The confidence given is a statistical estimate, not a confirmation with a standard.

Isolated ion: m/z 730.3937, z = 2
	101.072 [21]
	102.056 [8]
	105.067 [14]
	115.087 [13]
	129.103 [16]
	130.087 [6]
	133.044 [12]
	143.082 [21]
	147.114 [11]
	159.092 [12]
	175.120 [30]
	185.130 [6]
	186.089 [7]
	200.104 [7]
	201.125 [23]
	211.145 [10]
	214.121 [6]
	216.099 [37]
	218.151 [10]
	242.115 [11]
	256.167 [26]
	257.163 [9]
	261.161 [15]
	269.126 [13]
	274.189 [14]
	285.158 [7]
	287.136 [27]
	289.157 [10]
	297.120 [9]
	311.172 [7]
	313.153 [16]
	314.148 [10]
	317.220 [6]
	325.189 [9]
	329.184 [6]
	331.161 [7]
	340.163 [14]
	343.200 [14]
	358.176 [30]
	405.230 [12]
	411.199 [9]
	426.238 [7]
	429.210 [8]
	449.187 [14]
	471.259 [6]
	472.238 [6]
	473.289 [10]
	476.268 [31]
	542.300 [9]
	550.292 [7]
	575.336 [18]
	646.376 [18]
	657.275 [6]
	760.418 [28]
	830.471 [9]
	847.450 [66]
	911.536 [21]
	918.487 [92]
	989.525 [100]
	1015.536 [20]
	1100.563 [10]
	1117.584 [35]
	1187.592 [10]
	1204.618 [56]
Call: AAISQAASNAVAMVR
Posterior probability: 99%
Formula: C60H106N20O20S | Error: +7.9 ppm | Share of listed intensity explained: 72% | Backbone bonds with an ion: 13 of 14 | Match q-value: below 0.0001 | Source protein: MICOS complex subunit MIC60 (MIC60, Q5A044) | Precursor neutral mass: 1458.773 Da
Peak labels:
101.072  Imm-Q
115.087  a2
143.082  b2
175.120  y1
185.130  internal-AI
186.089  internal-NA
200.104  internal-QA
201.125  internal-IS
216.099  internal-SQ
256.167  b3
257.163  y2-NH3
269.126  internal-SQA-H2O
274.189  y2
285.158  internal-NAV
287.136  internal-SQA
311.172  internal-ISQ-H2O
325.189  b4-H2O
329.184  internal-ISQ
343.200  b4
358.176  internal-SQAA
405.230  y3
471.259  b5
476.268  y4
542.300  b6
550.292  y11-H2O++
575.336  y5
646.376  y6
760.418  y7
847.450  y8
918.487  y9
989.525  y10
1100.563  y11-NH3
1117.584  y11
1187.592  y12-NH3
1204.618  y12

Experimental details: The specimen is from Candida albicans. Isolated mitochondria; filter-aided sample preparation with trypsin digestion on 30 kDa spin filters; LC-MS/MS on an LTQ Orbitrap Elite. Recorded for this sample: material: isolated mitochondria; extract: FASP trypsin digest. Digestion of the proteins employed trypsin. Acquired on LTQ Orbitrap Elite with HCD.